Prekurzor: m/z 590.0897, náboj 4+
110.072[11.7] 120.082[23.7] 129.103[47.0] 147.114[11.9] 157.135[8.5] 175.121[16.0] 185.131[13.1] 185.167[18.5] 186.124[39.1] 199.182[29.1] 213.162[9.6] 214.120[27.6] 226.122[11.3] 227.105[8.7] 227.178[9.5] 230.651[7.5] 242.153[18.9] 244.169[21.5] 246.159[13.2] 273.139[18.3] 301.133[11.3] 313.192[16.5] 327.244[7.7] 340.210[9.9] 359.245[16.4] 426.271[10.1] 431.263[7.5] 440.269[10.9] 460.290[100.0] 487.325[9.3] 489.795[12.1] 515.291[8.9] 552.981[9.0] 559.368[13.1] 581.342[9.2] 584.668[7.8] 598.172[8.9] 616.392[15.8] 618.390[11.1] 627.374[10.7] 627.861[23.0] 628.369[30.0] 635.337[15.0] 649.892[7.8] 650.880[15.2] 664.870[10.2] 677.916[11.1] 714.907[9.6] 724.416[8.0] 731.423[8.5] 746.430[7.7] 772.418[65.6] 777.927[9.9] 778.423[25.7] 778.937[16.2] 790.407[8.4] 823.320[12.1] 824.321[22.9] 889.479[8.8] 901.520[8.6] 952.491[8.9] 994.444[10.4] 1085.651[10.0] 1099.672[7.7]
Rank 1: NVVLDKKFGSPLITNDGVTIAR (90%)
Modified residues: none; Molecular formula: C105H177N29O32; Theoretical neutral mass: 2356.3114 Da; Cleavages seen: 11 of 21; Species: Acididesulfobacillus acetoxydans
Annotated peaks:
m/z 120.082: immonium F
m/z 175.121: y1
m/z 186.124: a2
m/z 214.120: b2
m/z 230.651: y4^2+
m/z 246.159: y2
m/z 313.192: b3
m/z 359.245: y3
m/z 426.271: b4
m/z 460.290: y4
m/z 559.368: y5
m/z 616.392: y6
m/z 649.892: b12^2+
m/z 731.423: y7
m/z 772.418: y15-NH3^2+

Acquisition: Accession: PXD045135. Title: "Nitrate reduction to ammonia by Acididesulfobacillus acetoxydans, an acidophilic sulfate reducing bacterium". Biological source: Acididesulfobacillus acetoxydans. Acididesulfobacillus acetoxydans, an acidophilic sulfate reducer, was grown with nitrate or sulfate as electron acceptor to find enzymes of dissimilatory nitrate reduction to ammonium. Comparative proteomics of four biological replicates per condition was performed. The sample: strain: DSM 29876; material: cells; medium: anoxic basal medium with glycerol and yeast extract; time: mid-exponential phase; treatment: sulfate as electron acceptor (20 mM sulfate). The digest was prepared with trypsin. Spectra were recorded on Orbitrap Exploris 480 using HCD fragmentation.